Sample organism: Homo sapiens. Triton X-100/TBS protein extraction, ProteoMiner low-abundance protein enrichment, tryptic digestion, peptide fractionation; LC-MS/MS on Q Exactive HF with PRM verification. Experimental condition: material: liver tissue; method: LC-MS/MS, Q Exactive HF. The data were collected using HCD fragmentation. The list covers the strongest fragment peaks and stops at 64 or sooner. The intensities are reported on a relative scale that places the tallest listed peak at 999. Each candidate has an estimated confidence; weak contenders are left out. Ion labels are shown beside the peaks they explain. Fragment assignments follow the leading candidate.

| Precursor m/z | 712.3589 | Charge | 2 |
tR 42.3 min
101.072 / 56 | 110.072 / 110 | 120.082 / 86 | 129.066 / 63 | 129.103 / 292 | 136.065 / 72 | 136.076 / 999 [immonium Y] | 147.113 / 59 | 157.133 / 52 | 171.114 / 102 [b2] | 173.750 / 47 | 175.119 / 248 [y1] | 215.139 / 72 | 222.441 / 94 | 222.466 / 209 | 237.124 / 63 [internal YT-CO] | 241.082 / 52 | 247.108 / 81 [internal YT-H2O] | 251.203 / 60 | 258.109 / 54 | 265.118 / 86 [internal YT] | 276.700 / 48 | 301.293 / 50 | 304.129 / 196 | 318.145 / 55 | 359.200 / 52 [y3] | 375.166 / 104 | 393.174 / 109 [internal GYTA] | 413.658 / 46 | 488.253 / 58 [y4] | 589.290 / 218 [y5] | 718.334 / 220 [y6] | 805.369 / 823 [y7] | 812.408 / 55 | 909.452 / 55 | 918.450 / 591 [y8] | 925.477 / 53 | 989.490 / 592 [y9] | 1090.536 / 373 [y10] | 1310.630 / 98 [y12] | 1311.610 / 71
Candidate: IGYTALSETESPR - secure
PTMs: none | Mass error: +2.9 ppm | Backbone bonds with an ion: 11 of 12 | Source protein: Sulfotransferase 2A1 (SULT2A1, Q06520) | Residues: 82-94 | Organism: Homo sapiens | Precursor neutral mass: 1422.703 Da | Residues the ladder does not order: S11-P12